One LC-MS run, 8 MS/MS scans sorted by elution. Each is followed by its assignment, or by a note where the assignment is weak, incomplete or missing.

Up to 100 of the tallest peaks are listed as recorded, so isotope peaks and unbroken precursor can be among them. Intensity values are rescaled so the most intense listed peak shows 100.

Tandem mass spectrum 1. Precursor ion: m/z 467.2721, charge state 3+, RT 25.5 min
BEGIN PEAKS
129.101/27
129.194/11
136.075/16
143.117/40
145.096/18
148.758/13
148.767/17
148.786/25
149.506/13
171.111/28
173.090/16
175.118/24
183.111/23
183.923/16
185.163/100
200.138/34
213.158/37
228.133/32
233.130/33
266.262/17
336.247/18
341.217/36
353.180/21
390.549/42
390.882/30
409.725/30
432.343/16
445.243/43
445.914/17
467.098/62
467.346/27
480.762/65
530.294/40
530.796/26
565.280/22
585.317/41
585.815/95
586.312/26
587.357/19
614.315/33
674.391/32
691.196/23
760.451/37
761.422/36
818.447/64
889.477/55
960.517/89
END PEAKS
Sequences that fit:
#1 VIQVAAGSSNLK[Carbamidomethyl]R: likely, 70%
#2 anything else: long shot, 30%
Measured neutral mass: 1398.794 Da
Matched peaks: int. VA-CO 143.117, int. VA 171.111, y1 175.118, a2 185.163, int. QV-CO 200.138, b2 213.158, int. QV 228.133, b3 341.217, y7 2+ 409.725, y8 2+ 445.243, y9 2+ 480.762, y10 2+ 530.294, y10 2+ M+1 530.796, y11-H2O 2+ 585.317, y11-NH3 2+ 585.815, y11-NH3 2+ M+1 586.312, y4 587.357, y5 674.391, y6 761.422, y7 818.447, y8 889.477, y9 960.517

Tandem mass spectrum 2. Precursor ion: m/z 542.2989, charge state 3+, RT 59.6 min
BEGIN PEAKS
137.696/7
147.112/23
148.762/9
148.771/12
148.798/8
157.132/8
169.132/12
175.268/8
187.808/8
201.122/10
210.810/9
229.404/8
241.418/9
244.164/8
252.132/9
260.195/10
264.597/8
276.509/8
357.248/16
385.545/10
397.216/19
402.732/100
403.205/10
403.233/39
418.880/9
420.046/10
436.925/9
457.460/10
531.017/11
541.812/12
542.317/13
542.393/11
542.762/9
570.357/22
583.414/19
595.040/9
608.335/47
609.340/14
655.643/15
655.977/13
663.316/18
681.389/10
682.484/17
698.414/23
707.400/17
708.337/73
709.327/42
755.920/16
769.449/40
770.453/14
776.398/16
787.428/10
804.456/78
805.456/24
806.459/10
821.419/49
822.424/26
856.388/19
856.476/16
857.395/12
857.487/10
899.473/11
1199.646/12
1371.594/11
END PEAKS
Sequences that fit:
#1 [Carbamidomethyl]-GGQTHLGLPVFNTVK: long shot, 20%
#2 GGQTH[Carbamidomethyl]LGLPVFNTVK: long shot, 15%
#3 anything else: likely, 65%
Measured neutral mass: 1623.875 Da
Matched peaks (top candidate): y1 147.112, int. TV 201.122, y7 2+ 402.732, y7 2+ M+1 403.233, y5 608.335, y5 M+1 609.340, y6 707.400, b7 708.337, y14 2+ 755.920, y7-NH3 787.428, y7 804.456, y7 M+1 805.456, y7 M+2 806.459, b8 821.419, b8 M+1 822.424

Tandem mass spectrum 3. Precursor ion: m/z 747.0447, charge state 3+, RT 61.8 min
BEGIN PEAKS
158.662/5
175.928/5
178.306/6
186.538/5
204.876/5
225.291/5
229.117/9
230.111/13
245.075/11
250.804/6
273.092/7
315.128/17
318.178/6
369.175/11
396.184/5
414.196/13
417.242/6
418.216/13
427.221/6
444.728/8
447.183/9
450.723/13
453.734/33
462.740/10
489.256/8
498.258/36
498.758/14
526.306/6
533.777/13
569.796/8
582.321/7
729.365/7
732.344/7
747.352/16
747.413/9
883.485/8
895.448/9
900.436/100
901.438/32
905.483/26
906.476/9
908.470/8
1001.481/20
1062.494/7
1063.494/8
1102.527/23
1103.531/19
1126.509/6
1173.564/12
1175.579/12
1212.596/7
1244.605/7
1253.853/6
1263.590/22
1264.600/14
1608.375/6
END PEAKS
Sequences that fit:
#1 QADVPAAVTAAAATTPAAEDAAAK[Carbamidomethyl]: long shot, 10%
#2 QADVPAAVTAAAATTPAAED[Carbamidomethyl]AAAK: long shot, 10%
#3 QADVPAAVTAAAATTPAAE[Carbamidomethyl]DAAAK: long shot, 5%
#4 anything else: likely, 75%
Measured neutral mass: 2238.112 Da
Matched peaks (top candidate): b3 315.128, int. PAAE 369.175, b4-H2O 396.184, b4 414.196, y4 417.242, y9 2+ 450.723, y7 732.344, y9 900.436, y9 M+1 901.438, y10 1001.481, y11 1102.527, y11 M+1 1103.531, y12 1173.564, y13 1244.605

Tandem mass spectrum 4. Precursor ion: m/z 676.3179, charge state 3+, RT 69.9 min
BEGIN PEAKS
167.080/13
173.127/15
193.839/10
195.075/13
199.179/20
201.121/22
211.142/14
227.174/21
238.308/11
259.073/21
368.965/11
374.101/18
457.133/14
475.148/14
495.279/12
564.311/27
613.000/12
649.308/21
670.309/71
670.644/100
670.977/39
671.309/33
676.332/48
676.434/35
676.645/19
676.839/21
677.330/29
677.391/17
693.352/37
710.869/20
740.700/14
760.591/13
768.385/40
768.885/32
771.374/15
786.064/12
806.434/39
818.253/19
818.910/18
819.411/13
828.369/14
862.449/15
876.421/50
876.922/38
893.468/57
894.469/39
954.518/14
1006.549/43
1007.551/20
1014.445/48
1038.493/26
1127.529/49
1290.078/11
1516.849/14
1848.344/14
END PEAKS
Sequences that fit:
#1 QM[Oxidation]DTN[Deamidated]NDGKLSLEEFIR: very likely, 95%
Monoisotopic mass: 2025.9313 Da | Error: +0.3 ppm | Share of listed intensity explained: 58% | Measured neutral mass: 2025.932 Da
Matched peaks: int. LS-CO 173.127, int. LS 201.121, b2-NH3 259.073, b3-NH3 374.101, b4-NH3 475.148, y4 564.311, prec-H2O 3+ 670.309, prec-NH3 3+ 670.644, prec-NH3 3+ M+1 670.977, prec-NH3 3+ M+2 671.309, y5 693.352, y12 2+ 710.869, y13 2+ 768.385, y13 2+ M+1 768.885, y6 806.434, b7-H2O 818.253, y14 2+ 818.910, y14 2+ M+1 819.411, y15 2+ 876.421, y15 2+ M+1 876.922, y7 893.468, y7 M+1 894.469, y8 1006.549, y8 M+1 1007.551

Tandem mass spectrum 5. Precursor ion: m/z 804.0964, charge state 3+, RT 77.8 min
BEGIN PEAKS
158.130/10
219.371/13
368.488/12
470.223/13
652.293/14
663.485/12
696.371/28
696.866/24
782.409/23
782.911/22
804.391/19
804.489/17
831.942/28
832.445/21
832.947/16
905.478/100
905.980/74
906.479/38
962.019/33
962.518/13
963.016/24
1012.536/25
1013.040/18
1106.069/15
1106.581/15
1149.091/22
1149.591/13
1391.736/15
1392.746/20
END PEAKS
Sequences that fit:
#1 ISGETIFVTAPH[Carbamidomethyl]EATAGIIGVNR: long shot, 25%
#2 ISGETIFVTAPHE[Carbamidomethyl]ATAGIIGVNR: long shot, 5%
#3 anything else: likely, 70%
Measured neutral mass: 2409.267 Da
Matched peaks (top candidate): b5-H2O 470.223, y13 2+ 696.371, y15 2+ 782.409, y15 2+ M+1 782.911, y16 2+ 831.942, y16 2+ M+1 832.445, y16 2+ M+2 832.947, y17 2+ 905.478, y17 2+ M+1 905.980, y17 2+ M+2 906.479, y18 2+ 962.019, y18 2+ M+1 962.518, y18 2+ M+2 963.016, y19 2+ 1012.536, y19 2+ M+1 1013.040, y22 2+ 1149.091, y22 2+ M+1 1149.591, y13 1391.736, y13 M+1 1392.746

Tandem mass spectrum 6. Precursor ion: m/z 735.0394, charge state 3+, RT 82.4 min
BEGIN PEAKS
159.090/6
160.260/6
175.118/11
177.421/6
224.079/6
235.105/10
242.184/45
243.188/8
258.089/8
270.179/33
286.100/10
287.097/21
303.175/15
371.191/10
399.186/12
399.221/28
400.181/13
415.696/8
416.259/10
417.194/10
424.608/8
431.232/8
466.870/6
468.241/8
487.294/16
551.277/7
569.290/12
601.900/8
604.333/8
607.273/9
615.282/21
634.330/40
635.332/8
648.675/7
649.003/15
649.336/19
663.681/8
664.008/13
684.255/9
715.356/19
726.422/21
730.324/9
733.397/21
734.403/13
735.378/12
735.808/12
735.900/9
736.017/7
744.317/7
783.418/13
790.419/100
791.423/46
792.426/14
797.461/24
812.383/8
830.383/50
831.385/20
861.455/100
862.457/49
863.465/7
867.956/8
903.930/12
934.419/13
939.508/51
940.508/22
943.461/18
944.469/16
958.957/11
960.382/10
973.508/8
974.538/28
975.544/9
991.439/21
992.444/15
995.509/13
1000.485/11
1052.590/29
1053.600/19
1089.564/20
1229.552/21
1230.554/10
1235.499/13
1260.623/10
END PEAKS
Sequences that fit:
#1 [Carbamidomethyl]-VIESTQDLGNDLAGVM[Oxidation]ALQR: likely, 65%
#2 anything else: long shot, 35%
Measured neutral mass: 2202.096 Da
Matched peaks: y1 175.118, a2 242.184, a2 M+1 243.188, b2 270.179, int. GND 287.097, y2 303.175, b3 399.221, int. DLGN 400.181, y3 416.259, y8 2+ 431.232, b4-H2O 468.241, y4 487.294, b5-H2O 569.290, y5 634.330, y5 M+1 635.332, b6 715.356, y7-CH4SO 726.422, y6 733.397, y6 M+1 734.403, y7 790.419, y7 M+1 791.423, y7 M+2 792.426, y8-CH4SO 797.461, b7 830.383, b7 M+1 831.385, y8 861.455, y8 M+1 862.457, y8 M+2 863.465, b8 943.461, b8 M+1 944.469, y9 974.538, y9 M+1 975.544, b9 1000.485, y10 1089.564, b11 1229.552, b11 M+1 1230.554, y12 1260.623

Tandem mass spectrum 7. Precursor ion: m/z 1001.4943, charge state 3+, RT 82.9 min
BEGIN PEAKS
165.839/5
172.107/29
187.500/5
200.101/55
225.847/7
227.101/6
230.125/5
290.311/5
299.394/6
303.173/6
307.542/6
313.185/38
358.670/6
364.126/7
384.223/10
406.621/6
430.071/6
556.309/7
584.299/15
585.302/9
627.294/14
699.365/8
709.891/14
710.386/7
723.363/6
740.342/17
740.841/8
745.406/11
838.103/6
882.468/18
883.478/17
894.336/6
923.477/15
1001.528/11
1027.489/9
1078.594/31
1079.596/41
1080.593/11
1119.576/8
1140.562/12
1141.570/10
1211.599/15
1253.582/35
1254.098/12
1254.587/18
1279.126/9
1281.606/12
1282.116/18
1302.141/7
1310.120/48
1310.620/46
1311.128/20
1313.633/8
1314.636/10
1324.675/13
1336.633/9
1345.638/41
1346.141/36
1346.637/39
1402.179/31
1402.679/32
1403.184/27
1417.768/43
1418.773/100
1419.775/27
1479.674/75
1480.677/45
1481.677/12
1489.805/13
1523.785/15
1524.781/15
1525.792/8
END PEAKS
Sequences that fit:
#1 [Carbamidomethyl]-AALAGGTTM[Oxidation]IIDHVVPEPESSLTEAYEK: long shot, 35%
#2 anything else: likely, 65%
Measured neutral mass: 3001.461 Da
Matched peaks: a2 172.107, b2 200.101, int. PE 227.101, b3 313.185, b4 384.223, y11 2+ 627.294, y6 740.342, y9 1027.489, y11 1253.582, y11 M+1 1254.587, y23 2+ 1281.606, y23 2+ M+1 1282.116, y24 2+ 1310.120, y24 2+ M+1 1310.620, y24 2+ M+2 1311.128, y25-CH4SO 2+ 1313.633, y25-H2O 2+ 1336.633, y25 2+ 1345.638, y25 2+ M+1 1346.141, y25 2+ M+2 1346.637, y26 2+ 1402.179, y26 2+ M+1 1402.679, y26 2+ M+2 1403.184, y13 1479.674, y13 M+1 1480.677, y13 M+2 1481.677, b15 1523.785, b15 M+1 1524.781, b15 M+2 1525.792

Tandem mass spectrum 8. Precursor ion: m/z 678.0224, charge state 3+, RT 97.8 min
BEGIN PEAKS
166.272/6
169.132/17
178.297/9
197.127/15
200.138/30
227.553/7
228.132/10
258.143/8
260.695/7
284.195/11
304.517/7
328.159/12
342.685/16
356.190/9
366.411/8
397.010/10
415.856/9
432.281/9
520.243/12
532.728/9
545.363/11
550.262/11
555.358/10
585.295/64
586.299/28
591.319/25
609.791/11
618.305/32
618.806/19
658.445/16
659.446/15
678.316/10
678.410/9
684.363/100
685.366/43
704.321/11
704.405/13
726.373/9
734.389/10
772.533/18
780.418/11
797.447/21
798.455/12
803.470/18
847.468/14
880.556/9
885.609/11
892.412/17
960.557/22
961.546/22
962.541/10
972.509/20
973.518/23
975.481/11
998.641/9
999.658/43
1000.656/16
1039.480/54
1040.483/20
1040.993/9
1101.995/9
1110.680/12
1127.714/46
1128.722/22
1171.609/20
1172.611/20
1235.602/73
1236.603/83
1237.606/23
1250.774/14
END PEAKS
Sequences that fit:
#1 [Carbamidomethyl]-ISVNNVLPVFDNLM[Oxidation]QQK: long shot, 35%
#2 anything else: likely, 65%
Measured neutral mass: 2031.045 Da
Matched peaks: b2 258.143, int. VNN 328.159, y8 2+ 520.243, y4 550.262, b5 585.295, b5 M+1 586.299, y10-NH3 2+ 609.791, y10 2+ 618.305, y10 2+ M+1 618.806, b6 684.363, b6 M+1 685.366, b7-NH3 780.418, b7 797.447, b7 M+1 798.455, y7 892.412, y8-CH4SO 975.481, y8 1039.480, y8 M+1 1040.483, y10-CH4SO 1171.609, y10-CH4SO M+1 1172.611, y10 1235.602, y10 M+1 1236.603, y10 M+2 1237.606

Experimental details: The origin of the sample is Homo sapiens. Digestion enzyme: trypsin. Instrument and fragmentation method: Orbitrap Fusion Lumos, HCD.